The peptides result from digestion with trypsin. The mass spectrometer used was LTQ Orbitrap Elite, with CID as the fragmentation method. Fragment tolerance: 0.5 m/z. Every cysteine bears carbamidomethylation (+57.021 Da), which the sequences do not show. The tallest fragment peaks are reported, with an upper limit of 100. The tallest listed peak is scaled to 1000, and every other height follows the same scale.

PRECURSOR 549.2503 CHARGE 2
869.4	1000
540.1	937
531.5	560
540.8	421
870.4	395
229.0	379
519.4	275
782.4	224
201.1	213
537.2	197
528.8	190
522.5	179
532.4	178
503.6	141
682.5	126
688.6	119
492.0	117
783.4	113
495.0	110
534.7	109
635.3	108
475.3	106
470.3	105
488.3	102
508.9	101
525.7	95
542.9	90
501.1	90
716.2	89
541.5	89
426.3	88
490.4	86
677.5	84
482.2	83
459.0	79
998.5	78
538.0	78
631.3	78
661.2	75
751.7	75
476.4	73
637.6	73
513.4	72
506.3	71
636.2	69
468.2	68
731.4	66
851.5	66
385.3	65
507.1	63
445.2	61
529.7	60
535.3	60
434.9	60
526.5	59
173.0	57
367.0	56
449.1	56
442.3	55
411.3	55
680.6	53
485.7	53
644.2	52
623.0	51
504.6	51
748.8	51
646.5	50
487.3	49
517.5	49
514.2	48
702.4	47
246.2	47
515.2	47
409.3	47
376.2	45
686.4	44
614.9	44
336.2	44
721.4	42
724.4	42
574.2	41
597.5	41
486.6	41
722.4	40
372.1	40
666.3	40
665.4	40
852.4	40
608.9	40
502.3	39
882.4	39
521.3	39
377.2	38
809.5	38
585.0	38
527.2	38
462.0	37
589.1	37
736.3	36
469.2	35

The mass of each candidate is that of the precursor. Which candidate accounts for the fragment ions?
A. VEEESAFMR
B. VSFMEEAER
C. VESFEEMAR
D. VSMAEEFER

Answer: C
Matched b and y ions by option: 6 for A, 2 for B, 11 for C and 1 for D.

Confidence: firm
Peak assignments:
201.1 → a2
229.0 → b2
246.2 → y2
445.2 → b4-H2O
488.3 → y4-H2O
506.3 → y4
540.1 → parent-H2O^2+
574.2 → b5-H2O
635.3 → y5
721.4 → b6
782.4 → y6
783.4 → y6 iso1
851.5 → y7-H2O
869.4 → y7
870.4 → y7 iso1
998.5 → y8